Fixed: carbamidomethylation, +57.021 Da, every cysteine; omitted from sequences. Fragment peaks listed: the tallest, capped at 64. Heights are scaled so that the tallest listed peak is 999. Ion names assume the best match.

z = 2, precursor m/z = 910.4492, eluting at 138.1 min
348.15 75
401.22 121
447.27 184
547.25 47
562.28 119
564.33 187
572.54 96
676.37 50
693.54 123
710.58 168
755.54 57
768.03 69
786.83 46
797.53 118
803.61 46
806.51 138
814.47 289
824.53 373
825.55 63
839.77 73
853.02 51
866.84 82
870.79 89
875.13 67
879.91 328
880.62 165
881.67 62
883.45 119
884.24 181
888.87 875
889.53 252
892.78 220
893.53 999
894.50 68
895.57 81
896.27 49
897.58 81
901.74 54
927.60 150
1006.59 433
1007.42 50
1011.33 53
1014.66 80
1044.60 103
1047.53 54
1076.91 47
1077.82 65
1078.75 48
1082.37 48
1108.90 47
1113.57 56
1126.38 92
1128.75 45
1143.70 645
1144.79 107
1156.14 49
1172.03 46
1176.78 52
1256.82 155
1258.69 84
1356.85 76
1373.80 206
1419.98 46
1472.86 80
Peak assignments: y3 +NSK at 348.15, y5 +DV at 562.28, y6 +M at 693.54, y7 +L at 806.51, y8 +S at 893.53, y9 +I at 1006.59, y10 +H at 1143.70, y10^2+ at 572.54, y11 +L at 1256.82, y12^2+ +Y at 710.58, y13^2+ +D at 768.03, y14^2+ +L at 824.53, b3 +(+43.01)-ELD at 401.22, b4 +Y at 564.33, b6 +LH at 814.47, b7 +I at 927.60, b8 +S at 1014.66, b10 +LM at 1258.69, b11 +D at 1373.80, b12 +V at 1472.86, y6-17 at 676.37, b4-17 at 547.25, y4 or y8^2+ at 447.27, p-18^2+ at 901.74, y8 iso1 at 894.50, y9 iso1 at 1007.42, y10 iso1 at 1144.79
Candidate peptides: {"(+43.01)-ELDYLHISLMDVNSK": "85%", "something else": "15%"}
Monoisotopic mass: 1818.8822 Da
Intensity explained: 56%
From protein: Probable NADH-dependent flavin oxidoreductase YqiG (yqiG, P54524)
Location: 253-267
Precursor neutral mass: 1818.884 Da
Order not fixed by the main ion series: N13-K15

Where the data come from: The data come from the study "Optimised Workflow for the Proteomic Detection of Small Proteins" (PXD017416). Organism: Bacillus subtilis subsp. subtilis str. 168. Conditions of this sample: strain: 168 trp+; material: cells; extract: Lys-C digest; method: LTQ Orbitrap Elite, CID. The data were collected using CID fragmentation. Fragments were measured at unit resolution, so match them within 0.5 m/z.